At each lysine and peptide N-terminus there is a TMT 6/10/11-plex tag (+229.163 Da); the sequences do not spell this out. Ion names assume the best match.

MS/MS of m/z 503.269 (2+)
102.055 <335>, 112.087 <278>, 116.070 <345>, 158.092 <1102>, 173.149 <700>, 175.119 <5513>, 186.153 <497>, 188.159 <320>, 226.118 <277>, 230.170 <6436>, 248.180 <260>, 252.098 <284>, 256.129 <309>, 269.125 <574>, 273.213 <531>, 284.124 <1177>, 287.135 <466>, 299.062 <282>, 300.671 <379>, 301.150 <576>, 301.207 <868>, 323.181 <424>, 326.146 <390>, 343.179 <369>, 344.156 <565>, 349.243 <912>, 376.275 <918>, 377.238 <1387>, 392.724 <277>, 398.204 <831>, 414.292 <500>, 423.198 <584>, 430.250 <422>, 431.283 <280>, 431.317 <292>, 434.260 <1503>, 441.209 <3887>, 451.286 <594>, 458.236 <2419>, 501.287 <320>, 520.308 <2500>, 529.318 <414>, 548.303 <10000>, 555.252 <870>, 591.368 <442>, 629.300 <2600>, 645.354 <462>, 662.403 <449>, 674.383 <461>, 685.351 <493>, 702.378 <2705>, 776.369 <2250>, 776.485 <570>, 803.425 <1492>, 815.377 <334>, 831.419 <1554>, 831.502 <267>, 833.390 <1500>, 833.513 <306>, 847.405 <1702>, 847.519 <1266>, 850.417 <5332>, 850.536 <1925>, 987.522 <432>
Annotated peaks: y1 at 175.119, y4 at 458.236, y6 at 629.300, b1 at 377.238, b2 at 434.260, b3 at 548.303, b4 at 645.354, b5 at 702.378, b6 at 831.419, y1-NH3 at 158.092, y2-NH3 at 287.135, y3-NH3 at 344.156, y4-NH3 at 441.209, y5-NH3 at 555.252, b5-NH3 at 685.351, a1 at 349.243, a3 at 520.308, a5 at 674.383, a6 at 803.425, int GNP at 269.125, int PGE at 284.124, int GNPG at 326.146, E immonium at 102.055, R-NH3 immonium at 112.087, tag ion at 230.170
Best hit: FGNPGER, high, 99%
Calculated monoisotopic mass: 1004.5242 Da
Explained intensity: 64%
Bonds covered: 6 of 6
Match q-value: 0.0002
Measured neutral mass: 1004.523 Da

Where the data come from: Organism: Canis lupus familiaris. Conditions of this sample: strain: MDCK-II. Digestion of the proteins employed trypsin. Instrument: Orbitrap Fusion Lumos.